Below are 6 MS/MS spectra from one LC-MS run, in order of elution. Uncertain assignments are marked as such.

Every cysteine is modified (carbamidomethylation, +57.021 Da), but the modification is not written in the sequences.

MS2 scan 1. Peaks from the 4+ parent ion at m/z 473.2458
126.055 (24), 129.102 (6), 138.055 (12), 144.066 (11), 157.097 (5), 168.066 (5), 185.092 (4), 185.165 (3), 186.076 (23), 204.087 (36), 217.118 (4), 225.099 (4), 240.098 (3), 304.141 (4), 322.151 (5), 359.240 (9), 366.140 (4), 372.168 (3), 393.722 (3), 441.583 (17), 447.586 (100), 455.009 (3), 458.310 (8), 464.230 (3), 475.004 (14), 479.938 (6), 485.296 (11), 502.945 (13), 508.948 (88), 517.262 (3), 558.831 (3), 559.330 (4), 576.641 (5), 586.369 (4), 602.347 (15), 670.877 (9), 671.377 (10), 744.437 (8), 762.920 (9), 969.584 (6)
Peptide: SPHSFPKGTQVIAR plus O-linked sugar of composition HexNAc1Hex1 (+365.132 Da), site not determined 0.90
Observed mass: 1888.954 Da
Ion assignments:
- ox HexNAc fragment, 138.055
- ox HexNAc fragment, 144.066
- a_2, 157.097
- ox HexNAc-2H2O, 168.066
- b_2, 185.092
- ox HexNAc-H2O, 186.076
- ox HexNAc, 204.087
- int. HS, 225.099
- b_3-H2O, 304.141
- b_3, 322.151
- y_3, 359.240
- ox HexHexNAc, 366.140
- int. HSF, 372.168
- y_12 3+, 447.586
- y_4, 458.310
- y_13 3+, 479.938
- y_9 2+, 485.296
- Y0 3+, 508.948
- y_10 2+, 558.831
- y_10 2+ 13C, 559.330
- Y1 3+, 576.641
- y_5, 586.369
- y_11 2+, 602.347
- y_12 2+, 670.877
- y_12 2+ 13C, 671.377
- y_7, 744.437
- Y0 2+, 762.920
- y_9, 969.584

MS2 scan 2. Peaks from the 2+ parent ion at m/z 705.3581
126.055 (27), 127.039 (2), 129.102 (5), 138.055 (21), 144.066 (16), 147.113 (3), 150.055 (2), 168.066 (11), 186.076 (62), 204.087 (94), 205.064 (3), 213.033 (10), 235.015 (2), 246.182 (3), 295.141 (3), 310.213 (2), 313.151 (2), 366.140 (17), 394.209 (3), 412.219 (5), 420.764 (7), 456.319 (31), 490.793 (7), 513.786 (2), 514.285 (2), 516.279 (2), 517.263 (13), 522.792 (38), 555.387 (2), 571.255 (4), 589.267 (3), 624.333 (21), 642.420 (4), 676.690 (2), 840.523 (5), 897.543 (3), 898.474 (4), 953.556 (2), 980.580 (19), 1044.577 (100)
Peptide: M[Oxidation]GPTSVPLVK plus O-linked sugar of composition HexNAc1Hex1 (+365.132 Da), site not determined 0.90
Observed mass: 1408.702 Da
Ion assignments:
- y_1-H2O, 129.102
- ox HexNAc fragment, 138.055
- ox HexNAc fragment, 144.066
- y_1, 147.113
- ox HexNAc-2H2O, 168.066
- ox HexNAc-H2O, 186.076
- ox HexNAc, 204.087
- b_2, 205.064
- y_2, 246.182
- int. VPL, 310.213
- ox HexHexNAc, 366.140
- y_8 2+, 420.764
- y_4, 456.319
- Y0 2+, 522.792
- y_5, 555.387
- b_6-H2O, 571.255
- b_6, 589.267
- Y1 2+, 624.333
- y_6, 642.420
- y_8, 840.523
- y_9, 897.543
- b_9, 898.474
- Y0, 1044.577

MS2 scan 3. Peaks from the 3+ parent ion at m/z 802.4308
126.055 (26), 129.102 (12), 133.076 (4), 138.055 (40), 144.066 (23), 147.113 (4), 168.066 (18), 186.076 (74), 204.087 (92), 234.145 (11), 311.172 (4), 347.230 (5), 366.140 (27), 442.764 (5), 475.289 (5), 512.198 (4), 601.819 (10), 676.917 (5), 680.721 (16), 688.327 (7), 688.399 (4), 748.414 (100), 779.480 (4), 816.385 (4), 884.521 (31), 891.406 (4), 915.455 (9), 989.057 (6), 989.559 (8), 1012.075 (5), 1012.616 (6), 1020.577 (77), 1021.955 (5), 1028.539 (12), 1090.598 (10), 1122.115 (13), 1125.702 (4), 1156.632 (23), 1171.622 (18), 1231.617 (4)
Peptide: VERSTDQVIKPVNVGALSK, carrying O-linked sugar of composition HexNAc1Hex1 (+365.132 Da) at an undetermined site 0.90
Observed mass: 2404.271 Da
Ion assignments:
- y_1-H2O, 129.102
- ox HexNAc fragment, 138.055
- ox HexNAc fragment, 144.066
- y_1, 147.113
- ox HexNAc-2H2O, 168.066
- ox HexNAc-H2O, 186.076
- ox HexNAc, 204.087
- y_2, 234.145
- int. PVN, 311.172
- y_3, 347.230
- ox HexHexNAc, 366.140
- y_9 2+, 442.764
- y_5, 475.289
- y_13 2+, 676.917
- Y0 3+, 680.721
- b_6, 688.327
- y_7, 688.399
- Y1 3+, 748.414
- b_7, 816.385
- y_9, 884.521
- b_8, 915.455
- y_10, 1012.616
- Y0 2+, 1020.577
- b_9, 1028.539
- Y1 2+, 1122.115
- y_11, 1125.702
- b_10, 1156.632

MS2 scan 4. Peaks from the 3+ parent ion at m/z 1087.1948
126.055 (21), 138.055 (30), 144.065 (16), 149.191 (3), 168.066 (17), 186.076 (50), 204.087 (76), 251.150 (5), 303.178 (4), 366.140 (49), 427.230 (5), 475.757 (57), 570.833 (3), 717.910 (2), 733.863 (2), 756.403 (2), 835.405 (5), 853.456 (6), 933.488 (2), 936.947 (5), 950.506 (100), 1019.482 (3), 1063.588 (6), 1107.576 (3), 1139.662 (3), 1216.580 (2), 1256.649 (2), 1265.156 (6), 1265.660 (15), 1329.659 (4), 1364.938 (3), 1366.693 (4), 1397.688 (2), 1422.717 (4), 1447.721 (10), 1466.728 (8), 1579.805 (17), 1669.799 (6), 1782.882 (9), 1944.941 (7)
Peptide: no peptide assigned
Observed mass: 3258.563 Da

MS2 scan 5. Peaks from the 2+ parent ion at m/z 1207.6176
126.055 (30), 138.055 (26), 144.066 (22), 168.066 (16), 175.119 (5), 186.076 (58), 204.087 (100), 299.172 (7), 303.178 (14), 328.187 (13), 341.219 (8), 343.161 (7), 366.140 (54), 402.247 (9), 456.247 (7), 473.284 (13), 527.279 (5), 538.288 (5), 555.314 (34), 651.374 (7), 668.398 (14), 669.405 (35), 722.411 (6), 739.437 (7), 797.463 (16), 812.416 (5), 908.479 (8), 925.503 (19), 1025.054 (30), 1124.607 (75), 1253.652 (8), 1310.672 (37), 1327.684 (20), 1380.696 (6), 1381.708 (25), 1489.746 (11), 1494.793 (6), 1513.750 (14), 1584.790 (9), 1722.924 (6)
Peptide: LVDLNLAGEPT[Glycan:O-HexNAc1Hex1]EGAPVAVQR 0.90
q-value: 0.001 | Observed mass: 2413.221 Da
Ion assignments:
- ox HexNAc fragment, 138.055
- ox HexNAc fragment, 144.066
- ox HexNAc-2H2O, 168.066
- y_1, 175.119
- ox HexNAc-H2O, 186.076
- ox HexNAc, 204.087
- int. NLA, 299.172
- y_2, 303.178
- b_3, 328.187
- int. LNL, 341.219
- int. DLN, 343.161
- ox HexHexNAc, 366.140
- y_3, 402.247
- int. DLNL, 456.247
- y_4, 473.284
- b_5-NH3, 538.288
- b_5, 555.314
- b_6-NH3, 651.374
- b_6, 668.398
- y_6, 669.405
- b_7-NH3, 722.411
- b_7, 739.437
- y_8, 797.463
- b_9-NH3, 908.479
- b_9, 925.503
- Y0 2+, 1025.054
- y_11, 1124.607
- y_12, 1253.652
- y_13, 1310.672
- b_14, 1380.696
- y_14, 1381.708
- y_15, 1494.793

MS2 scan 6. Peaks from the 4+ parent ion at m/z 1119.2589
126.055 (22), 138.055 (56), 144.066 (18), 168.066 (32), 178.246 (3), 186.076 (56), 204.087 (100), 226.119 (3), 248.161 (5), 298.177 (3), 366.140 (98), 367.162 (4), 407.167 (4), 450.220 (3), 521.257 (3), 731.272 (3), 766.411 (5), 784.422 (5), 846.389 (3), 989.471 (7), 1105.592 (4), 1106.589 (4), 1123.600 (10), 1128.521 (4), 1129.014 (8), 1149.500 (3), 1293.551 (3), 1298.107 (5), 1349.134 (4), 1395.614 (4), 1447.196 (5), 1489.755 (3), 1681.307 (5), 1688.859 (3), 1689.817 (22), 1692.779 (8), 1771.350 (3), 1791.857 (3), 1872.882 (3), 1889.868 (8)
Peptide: no confident match
Observed mass: 4473.006 Da

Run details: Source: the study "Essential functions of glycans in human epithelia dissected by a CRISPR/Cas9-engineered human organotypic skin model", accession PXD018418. Sample species: Homo sapiens. Human N/TERT-1 keratinocytes, used to build CRISPR/Cas9-engineered organotypic skin tissues, were profiled for O-GalNAc glycoproteome. Digests were desialylated, enriched by Jacalin lectin weak affinity chromatography and fractionated at high pH before ETD/HCD analysis. Recorded for this sample: run type: fraction series; strain: N/TERT-1 keratinocytes; material: cells; medium: Keratinocyte Serum-free Medium; extract: Jacalin LWAC O-GalNAc glycopeptide enrichment after neuraminidase; fraction: high pH fraction 3. Proteins were digested with trypsin. The instrument was Orbitrap Fusion Lumos.